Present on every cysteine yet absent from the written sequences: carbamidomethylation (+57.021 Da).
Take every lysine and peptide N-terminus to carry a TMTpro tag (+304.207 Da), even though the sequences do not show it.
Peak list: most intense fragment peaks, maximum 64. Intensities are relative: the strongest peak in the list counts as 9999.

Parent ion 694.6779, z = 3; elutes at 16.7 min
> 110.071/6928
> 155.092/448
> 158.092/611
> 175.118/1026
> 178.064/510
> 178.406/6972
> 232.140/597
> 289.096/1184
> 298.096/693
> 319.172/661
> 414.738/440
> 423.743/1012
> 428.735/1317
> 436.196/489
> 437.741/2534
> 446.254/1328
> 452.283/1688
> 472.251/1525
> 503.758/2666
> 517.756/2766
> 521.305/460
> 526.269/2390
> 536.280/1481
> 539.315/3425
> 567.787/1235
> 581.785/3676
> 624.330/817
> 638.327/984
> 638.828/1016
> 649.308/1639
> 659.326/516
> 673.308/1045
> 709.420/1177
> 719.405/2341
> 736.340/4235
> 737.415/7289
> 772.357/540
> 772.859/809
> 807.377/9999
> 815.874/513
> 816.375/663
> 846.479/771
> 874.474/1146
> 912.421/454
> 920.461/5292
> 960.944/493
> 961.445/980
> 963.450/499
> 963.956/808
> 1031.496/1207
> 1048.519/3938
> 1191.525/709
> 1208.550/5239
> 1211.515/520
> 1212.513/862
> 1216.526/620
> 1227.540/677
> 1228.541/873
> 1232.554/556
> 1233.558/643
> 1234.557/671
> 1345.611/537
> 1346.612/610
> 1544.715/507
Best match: FSPTHCQIASGCLSGR
Confidence: 99%
Mods: only the fixed ones; Mass error: +0.6 ppm; Share of listed intensity explained: 72%; Cleavages seen: 12 of 15; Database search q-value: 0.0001; Taxon: Homo sapiens; Measured neutral mass: 2081.012 Da; Order not shown by the fragments: P3-T4, G11-L13
Peak identities:
> 110.071/6928 <imm. H>
> 155.092/448 <unassigned>
> 158.092/611 <y1-NH3>
> 175.118/1026 <y1>
> 178.064/510 <unassigned>
> 178.406/6972 <unassigned>
> 232.140/597 <y2>
> 289.096/1184 <internal CQ>
> 298.096/693 <internal HC>
> 319.172/661 <y3>
> 414.738/440 <unassigned>
> 423.743/1012 <unassigned>
> 428.735/1317 <b5-H2O^2>
> 436.196/489 <unassigned>
> 437.741/2534 <b5^2>
> 446.254/1328 <unassigned>
> 452.283/1688 <b1>
> 472.251/1525 <unassigned>
> 503.758/2666 <unassigned>
> 517.756/2766 <b6^2>
> 521.305/460 <b2-H2O>
> 526.269/2390 <unassigned>
> 536.280/1481 <unassigned>
> 539.315/3425 <b2>
> 567.787/1235 <unassigned>
> 581.785/3676 <b7^2>
> 624.330/817 <unassigned>
> 638.327/984 <b8^2>
> 638.828/1016 <b8^2+i>
> 649.308/1639 <y6>
> 659.326/516 <unassigned>
> 673.308/1045 <y12^2>
> 709.420/1177 <a4>
> 719.405/2341 <b4-H2O>
> 736.340/4235 <y7>
> 737.415/7289 <b4>
> 772.357/540 <y14^2>
> 772.859/809 <y14^2+i>
> 807.377/9999 <y8>
> 815.874/513 <y15^2>
> 816.375/663 <y15^2+i>
> 846.479/771 <a5>
> 874.474/1146 <b5>
> 912.421/454 <unassigned>
> 920.461/5292 <y9>
> 960.944/493 <unassigned>
> 961.445/980 <unassigned>
> 963.450/499 <unassigned>
> 963.956/808 <unassigned>
> 1031.496/1207 <y10-NH3>
> 1048.519/3938 <y10>
> 1191.525/709 <y11-NH3>
> 1208.550/5239 <y11>
> 1211.515/520 <unassigned>
> 1212.513/862 <unassigned>
> 1216.526/620 <unassigned>
> 1227.540/677 <unassigned>
> 1228.541/873 <unassigned>
> 1232.554/556 <unassigned>
> 1233.558/643 <unassigned>
> 1234.557/671 <unassigned>
> 1345.611/537 <y12>
> 1346.612/610 <y12+i>
> 1544.715/507 <unassigned>

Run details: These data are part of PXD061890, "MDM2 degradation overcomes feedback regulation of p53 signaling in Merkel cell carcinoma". Sample from Homo sapiens. Digested with trypsin. Run on Orbitrap Fusion Lumos, fragmented with HCD.